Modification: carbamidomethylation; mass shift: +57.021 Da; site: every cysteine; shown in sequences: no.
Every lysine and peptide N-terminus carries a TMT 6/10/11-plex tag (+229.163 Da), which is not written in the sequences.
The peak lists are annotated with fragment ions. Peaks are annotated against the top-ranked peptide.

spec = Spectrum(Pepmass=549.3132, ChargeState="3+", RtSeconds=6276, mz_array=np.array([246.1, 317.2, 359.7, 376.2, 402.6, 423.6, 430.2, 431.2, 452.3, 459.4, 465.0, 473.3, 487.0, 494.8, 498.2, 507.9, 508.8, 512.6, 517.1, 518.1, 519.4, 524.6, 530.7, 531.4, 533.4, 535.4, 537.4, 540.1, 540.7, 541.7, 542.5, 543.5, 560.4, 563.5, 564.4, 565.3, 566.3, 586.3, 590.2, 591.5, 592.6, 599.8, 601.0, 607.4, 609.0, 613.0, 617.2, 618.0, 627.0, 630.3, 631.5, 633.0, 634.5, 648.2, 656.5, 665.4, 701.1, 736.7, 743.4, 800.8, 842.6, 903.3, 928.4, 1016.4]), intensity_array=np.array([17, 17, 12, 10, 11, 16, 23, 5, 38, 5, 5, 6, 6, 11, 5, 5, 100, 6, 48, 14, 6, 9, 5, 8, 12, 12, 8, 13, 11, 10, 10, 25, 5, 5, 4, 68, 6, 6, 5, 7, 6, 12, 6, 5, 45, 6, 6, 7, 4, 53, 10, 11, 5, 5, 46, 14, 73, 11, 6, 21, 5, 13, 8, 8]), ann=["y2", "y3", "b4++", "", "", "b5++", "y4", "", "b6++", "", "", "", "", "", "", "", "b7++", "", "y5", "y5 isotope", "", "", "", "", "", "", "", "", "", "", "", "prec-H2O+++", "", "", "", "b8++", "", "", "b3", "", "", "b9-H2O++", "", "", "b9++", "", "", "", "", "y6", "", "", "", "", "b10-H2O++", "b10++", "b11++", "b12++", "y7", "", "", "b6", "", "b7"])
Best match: TQMQQGLISIAAR
Confidence: secure
Monoisotopic mass: 1644.9184 Da | Intensity explained: 68% | Backbone bonds with an ion: 10 of 12 | Protein's organism: Mus musculus | Observed mass: 1644.918 Da

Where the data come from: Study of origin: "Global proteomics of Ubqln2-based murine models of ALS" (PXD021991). Species listed for the study: Homo sapiens and Mus musculus. The sample: material: hippocampus; tmt channels: Ubqln2 knockout and wild type littermates mixed; method: TMT10-plex SPS-MS3, Orbitrap Fusion; fraction: 12. Digestion enzyme: trypsin. Fragmentation used: CID. Fragment m/z values are accurate only to about 0.5.